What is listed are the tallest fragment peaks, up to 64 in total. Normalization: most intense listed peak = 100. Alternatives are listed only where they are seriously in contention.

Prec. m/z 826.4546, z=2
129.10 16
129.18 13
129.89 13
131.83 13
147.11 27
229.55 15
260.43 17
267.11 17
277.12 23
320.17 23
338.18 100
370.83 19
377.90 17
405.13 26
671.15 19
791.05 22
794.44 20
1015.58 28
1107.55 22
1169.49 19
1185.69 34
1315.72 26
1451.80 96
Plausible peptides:
1. SIHEGLLNNEIATLK, probability 90%
Theoretical neutral mass: 1650.8941 Da; Bonds covered: 6 of 14; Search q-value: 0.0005; Source protein: Thyroid receptor-interacting protein 11-like isoform X1 (LOC113505488, A0A7E5WV30); Location: 750-764; Precursor neutral mass: 1650.895 Da; Stretches of unproven order: S1-I2, G5-L6, L7-E10, I11-L14
Labelled peaks: 338.18 (b3), 1451.80 (y13), 1185.69 (y11), 1015.58 (y9), 147.11 (y1), 320.17 (b3-H2O), 1107.55 (b10), 267.11 (internal HE), 129.10 (y1-H2O)

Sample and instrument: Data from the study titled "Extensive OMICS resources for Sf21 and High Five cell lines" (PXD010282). Species listed for the study: Spodoptera frugiperda and Trichoplusia ni. The sample: strain: High Five; material: cells; extract: tryptic peptides, high pH reversed-phase prefractionated; method: MaxQuant Andromeda peak list, HCD FTMS. Proteolytic enzyme: trypsin. Note that fragments of known charge are reported as if singly charged.